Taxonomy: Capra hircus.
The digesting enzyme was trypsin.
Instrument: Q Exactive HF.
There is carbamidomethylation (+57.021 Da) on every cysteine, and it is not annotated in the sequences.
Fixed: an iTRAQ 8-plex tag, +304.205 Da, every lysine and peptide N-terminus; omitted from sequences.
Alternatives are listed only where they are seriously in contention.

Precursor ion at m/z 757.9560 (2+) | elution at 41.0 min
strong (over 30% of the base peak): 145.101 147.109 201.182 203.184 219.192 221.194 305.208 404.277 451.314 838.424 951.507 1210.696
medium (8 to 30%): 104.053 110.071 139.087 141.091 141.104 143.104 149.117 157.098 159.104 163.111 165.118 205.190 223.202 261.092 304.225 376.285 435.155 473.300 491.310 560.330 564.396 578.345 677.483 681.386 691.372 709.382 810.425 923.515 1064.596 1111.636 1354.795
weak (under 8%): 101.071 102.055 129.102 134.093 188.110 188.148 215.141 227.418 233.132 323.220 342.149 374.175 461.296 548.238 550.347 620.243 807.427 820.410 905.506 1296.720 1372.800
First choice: VSSMEIIK (very high)
Modified residues: only the fixed ones
Calculated monoisotopic mass: 1513.8999 Da
Error: -1.6 ppm
Backbone bonds with an ion: 7 of 7
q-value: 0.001
Neutral mass: 1513.897 Da
Assigned peaks:
mz,ion
451.314,y1
564.396,y2
677.483,y3
1111.636,y7
404.277,b1
491.310,b2
578.345,b3
709.382,b4
838.424,b5
951.507,b6
1064.596,b7
473.300,b2-H2O
560.330,b3-H2O
691.372,b4-H2O
820.410,b5-H2O
376.285,a1
550.347,a3
681.386,a4
810.425,a5
923.515,a6
374.175,internal MEI
435.155,internal SSME
102.055,imm. E
104.053,imm. M
305.208,cleaved tag